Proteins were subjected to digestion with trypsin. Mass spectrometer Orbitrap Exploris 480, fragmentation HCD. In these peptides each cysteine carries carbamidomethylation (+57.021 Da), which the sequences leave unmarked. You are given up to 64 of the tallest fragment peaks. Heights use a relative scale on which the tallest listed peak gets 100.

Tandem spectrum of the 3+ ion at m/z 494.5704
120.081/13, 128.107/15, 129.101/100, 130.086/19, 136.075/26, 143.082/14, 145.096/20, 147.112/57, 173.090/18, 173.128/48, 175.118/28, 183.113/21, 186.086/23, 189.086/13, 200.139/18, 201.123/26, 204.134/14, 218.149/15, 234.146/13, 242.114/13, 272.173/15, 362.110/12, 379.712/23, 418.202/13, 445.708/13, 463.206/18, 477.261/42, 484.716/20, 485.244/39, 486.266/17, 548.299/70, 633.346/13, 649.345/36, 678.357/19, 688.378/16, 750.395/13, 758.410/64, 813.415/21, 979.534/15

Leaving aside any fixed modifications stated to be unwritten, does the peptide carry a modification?
Nope.

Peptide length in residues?
15 amino acid residues.

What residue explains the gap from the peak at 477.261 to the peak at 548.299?
With a residue mass of 71.037, alanine (A) matches the gap of 71.038.

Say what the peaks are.
147.112 is y1 +K, 218.149 is y2 +A, 477.261 is y5 +AST, 548.299 is y6 +A, 649.345 is y7 +T, 750.395 is y8 +T, 201.123 is b2 +VT, 129.101 is y1-H2O, 130.086 is y1-NH3, 200.139 is y2-H2O, 183.113 is b2-H2O, 173.128 is a2

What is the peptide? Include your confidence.
VTASEEDTTAASTAK [99%]

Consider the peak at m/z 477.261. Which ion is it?
m/z 477.261 is assigned as y5, that is, the last 5 residues (ASTAK), charge 1+.